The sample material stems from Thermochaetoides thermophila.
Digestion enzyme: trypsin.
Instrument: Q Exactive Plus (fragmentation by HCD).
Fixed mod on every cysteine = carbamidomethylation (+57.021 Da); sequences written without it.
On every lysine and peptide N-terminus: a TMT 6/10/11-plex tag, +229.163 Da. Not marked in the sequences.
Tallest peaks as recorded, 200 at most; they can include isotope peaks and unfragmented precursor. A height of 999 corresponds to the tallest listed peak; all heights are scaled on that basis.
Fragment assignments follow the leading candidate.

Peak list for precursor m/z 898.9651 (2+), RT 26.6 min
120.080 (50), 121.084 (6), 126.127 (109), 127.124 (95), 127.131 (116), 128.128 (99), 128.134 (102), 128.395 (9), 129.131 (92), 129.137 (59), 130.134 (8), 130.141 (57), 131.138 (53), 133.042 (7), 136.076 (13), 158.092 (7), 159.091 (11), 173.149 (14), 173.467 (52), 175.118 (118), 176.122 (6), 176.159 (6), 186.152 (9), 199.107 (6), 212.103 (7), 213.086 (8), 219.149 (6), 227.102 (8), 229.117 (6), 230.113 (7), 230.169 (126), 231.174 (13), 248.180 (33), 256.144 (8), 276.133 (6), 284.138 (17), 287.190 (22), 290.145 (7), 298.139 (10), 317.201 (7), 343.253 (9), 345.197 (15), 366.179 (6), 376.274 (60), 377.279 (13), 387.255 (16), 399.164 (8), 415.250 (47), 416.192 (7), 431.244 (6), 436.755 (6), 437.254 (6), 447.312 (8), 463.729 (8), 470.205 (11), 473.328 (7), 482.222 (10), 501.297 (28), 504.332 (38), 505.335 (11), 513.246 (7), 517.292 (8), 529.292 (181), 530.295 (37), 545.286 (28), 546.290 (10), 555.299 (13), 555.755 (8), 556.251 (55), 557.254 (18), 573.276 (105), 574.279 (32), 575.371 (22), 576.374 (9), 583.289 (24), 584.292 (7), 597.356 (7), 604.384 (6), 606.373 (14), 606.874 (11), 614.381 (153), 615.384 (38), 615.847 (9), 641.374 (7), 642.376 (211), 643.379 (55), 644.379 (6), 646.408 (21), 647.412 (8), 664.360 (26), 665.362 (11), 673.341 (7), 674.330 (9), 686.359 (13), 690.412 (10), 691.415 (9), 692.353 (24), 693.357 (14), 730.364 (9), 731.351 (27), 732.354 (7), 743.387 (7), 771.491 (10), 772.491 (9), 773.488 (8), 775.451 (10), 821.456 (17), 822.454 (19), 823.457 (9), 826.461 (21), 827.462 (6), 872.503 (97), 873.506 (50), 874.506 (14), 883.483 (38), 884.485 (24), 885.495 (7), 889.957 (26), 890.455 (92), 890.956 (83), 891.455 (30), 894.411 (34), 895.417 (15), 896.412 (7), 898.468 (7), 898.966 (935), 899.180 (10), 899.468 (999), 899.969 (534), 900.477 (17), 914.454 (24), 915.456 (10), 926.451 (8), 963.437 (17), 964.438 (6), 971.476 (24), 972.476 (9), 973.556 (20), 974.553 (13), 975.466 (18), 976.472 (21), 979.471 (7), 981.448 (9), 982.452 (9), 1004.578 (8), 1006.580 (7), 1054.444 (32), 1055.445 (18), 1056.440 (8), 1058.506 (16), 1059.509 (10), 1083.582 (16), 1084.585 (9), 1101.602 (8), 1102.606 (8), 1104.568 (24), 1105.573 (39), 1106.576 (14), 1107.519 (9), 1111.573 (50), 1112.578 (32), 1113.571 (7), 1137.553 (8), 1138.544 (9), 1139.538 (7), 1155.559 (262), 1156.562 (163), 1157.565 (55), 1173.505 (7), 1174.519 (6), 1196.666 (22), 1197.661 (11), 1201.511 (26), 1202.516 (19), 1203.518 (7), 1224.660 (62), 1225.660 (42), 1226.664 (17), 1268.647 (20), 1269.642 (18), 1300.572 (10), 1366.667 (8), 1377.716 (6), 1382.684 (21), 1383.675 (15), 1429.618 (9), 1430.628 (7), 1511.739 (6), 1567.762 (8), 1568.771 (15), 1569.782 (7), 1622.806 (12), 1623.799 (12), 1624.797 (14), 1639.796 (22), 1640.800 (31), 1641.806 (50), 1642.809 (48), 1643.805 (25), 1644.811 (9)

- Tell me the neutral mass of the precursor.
  Neutral mass: 1795.916 Da; formula: (m/z − 1.00728) × 2.

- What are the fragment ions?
  y1 +R 175.118, y2 +D 290.145, y4 +PW 573.276, y5 +I 686.359, y7 +PM 914.454, y8 +G 971.476, y9 +S 1058.506, y10 +P 1155.559, y11 +I 1268.647, y12 +N 1382.684, b1 +G 287.190, b2 +Q 415.250, b3 +N 529.292, b4 +I 642.376, b6 +PS 826.461, b7 +G 883.483, b9 +PM 1111.573, b10 +I 1224.660, b13 +PWD 1622.806, y1-NH3 158.092, y4-NH3 556.251, y10-H2O 1137.553, a2 387.255, a3 501.297, a4 614.381, a9 1083.582, a10 1196.666, precursor-H2O 2+ 889.957, precursor-NH3 2+ 890.455, precursor 2+ 898.966, internal-PW-CO 256.144, internal-PW 284.138, internal-PWD 399.164, internal-PSGPM 470.205, internal-PSGPMI 583.289, imm. W 159.091, intact tag 230.169, tag reporter 126.127, tag reporter 127.124, tag reporter 127.131, tag reporter 128.128, tag reporter 128.134, tag reporter 129.131, tag reporter 129.137, tag reporter 130.134, tag reporter 130.141, tag reporter 131.138, y1 iso1 176.122, intact tag iso1 231.174, b3 iso1 530.295, y4-NH3 iso1 557.254, y4 iso1 574.279, internal-PSGPMI iso1 584.292, a4 iso1 615.384, b4 iso1 643.379, b4 iso2 644.379, b6 iso1 827.462, b7 iso1 884.485, b7 iso2 885.495, precursor-NH3 2+ iso1 890.956, precursor-NH3 2+ iso2 891.455, precursor 2+ iso1 899.468, precursor 2+ iso2 899.969, precursor 2+ iso3 900.477, y7 iso1 915.456, y8 iso1 972.476, y9 iso1 1059.509, a9 iso1 1084.585, b9 iso1 1112.578, y10 iso1 1156.562, y10 iso2 1157.565, a10 iso1 1197.661, b10 iso1 1225.660, b10 iso2 1226.664, y11 iso1 1269.642, b13 iso1 1623.799, b13 iso2 1624.797

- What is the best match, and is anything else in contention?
  GQNIPSGPMIPWDR
Est. probability: 99%
Probable second peptide in the scan: SNNFPADMWQK, 2+, precursor 898.46. Ions: y1 376.274, b2 431.244, y2 504.332, b3 545.286, y3 690.412, b4 692.353, y4 821.456, b7 975.466, y7 1104.568